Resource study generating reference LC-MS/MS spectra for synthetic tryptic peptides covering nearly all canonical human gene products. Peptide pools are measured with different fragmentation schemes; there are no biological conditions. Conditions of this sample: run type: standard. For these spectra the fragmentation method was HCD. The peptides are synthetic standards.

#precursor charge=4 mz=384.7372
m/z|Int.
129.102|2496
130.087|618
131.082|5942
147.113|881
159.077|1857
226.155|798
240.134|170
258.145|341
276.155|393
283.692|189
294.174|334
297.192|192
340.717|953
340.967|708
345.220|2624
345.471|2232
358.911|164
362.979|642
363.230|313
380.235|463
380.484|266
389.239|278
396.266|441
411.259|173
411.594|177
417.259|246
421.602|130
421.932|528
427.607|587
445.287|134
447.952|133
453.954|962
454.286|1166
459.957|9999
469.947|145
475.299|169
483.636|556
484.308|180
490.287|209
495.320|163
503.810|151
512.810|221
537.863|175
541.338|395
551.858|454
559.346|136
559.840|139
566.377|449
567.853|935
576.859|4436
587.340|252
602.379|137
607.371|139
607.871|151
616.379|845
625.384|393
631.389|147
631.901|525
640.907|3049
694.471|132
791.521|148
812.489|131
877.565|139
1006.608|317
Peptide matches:
1. SAPKALRPKPTLEK, probability 0.99
Elemental formula: C69H122N20O19 | Calculated mass: 1534.9195 Da | Explained intensity: 80%
Explained peaks: [(459.96, "y12 3+"), (131.08, "a2"), (576.86, "y10 2+"), (640.91, "y11 2+"), (345.22, "y12 4+"), (129.10, "y1-H2O"), (345.47, "y12 4+ 13C"), (159.08, "b2"), (567.85, "y10-H2O 2+"), (147.11, "y1"), (226.16, "int. PK"), (362.98, "y13 4+"), (130.09, "y1-NH3"), (427.61, "y11 3+"), (483.64, "y13 3+"), (631.90, "y11-H2O 2+"), (380.24, "parent-H2O 4+"), (566.38, "int. PKALR"), (541.34, "y9 2+"), (276.16, "y2"), (258.15, "y2-H2O"), (294.17, "y5 2+"), (363.23, "y13 4+ 13C"), (389.24, "y3"), (380.48, "parent-NH3 4+"), (587.34, "y5"), (490.29, "y4"), (297.19, "int. APK"), (475.30, "b9 2+"), (812.49, "y7")]